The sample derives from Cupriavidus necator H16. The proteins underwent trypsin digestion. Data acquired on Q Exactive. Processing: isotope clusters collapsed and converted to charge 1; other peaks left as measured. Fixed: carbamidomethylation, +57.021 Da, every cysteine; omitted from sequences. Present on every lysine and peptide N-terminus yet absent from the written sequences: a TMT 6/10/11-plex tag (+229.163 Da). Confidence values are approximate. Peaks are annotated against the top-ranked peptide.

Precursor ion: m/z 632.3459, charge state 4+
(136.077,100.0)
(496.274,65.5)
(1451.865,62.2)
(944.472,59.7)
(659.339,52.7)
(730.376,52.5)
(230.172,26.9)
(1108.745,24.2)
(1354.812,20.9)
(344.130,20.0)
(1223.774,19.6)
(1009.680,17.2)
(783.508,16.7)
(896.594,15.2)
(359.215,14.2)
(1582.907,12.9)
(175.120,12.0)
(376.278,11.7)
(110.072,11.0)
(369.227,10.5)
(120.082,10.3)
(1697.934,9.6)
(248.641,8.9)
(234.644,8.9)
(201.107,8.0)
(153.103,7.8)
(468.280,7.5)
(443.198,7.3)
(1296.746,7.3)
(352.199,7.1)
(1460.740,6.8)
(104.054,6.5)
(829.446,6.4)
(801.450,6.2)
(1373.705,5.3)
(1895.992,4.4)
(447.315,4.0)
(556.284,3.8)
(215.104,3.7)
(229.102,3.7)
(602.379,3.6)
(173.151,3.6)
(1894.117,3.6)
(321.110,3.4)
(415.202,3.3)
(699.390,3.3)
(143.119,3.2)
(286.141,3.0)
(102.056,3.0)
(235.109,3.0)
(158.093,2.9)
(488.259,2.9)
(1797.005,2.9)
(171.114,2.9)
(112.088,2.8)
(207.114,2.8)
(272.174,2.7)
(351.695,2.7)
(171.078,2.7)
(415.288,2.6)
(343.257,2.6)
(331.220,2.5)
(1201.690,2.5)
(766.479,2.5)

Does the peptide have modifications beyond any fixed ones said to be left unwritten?
Negative.

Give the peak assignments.
175.120 -> y1 +R | 272.174 -> y2 +P | 369.227 -> y3 +P | 783.508 -> y5 +GK | 896.594 -> y6 +L | 1009.680 -> y7 +L | 1108.745 -> y8 +V | 1223.774 -> y9 +D | 1354.812 -> y10 +M | 1451.865 -> y11 +P | 1582.907 -> y12 +M | 1697.934 -> y13 +D | 1797.005 -> y14 +V | 359.215 -> b1 +E | 496.274 -> b2 +H | 248.641 -> b2++ | 659.339 -> b3 +Y | 730.376 -> b4 +A | 829.446 -> b5 +V | 944.472 -> b6 +D | 158.093 -> y1-NH3 | 352.199 -> y3-NH3 | 766.479 -> y5-NH3 | 331.220 -> a1 | 468.280 -> a2 | 801.450 -> a5 | 143.119 -> internal AV-CO | 171.114 -> internal AV | 201.107 -> internal MP-CO | 207.114 -> internal YA-CO | 215.104 -> internal VD | 229.102 -> internal MP | 235.109 -> internal YA | 286.141 -> internal AVD | 344.130 -> internal DMP | 415.288 -> internal GK | 443.198 -> internal VDMP | 556.284 -> internal PMDVL | 102.056 -> immonium E | 104.054 -> immonium M | 110.072 -> immonium H | 112.088 -> immonium R-NH3 | 136.077 -> immonium Y | 230.172 -> tag ion

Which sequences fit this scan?
EHYAVDMPMDVLLGKPPR
Certainty: 99%
Alternatives: none in contention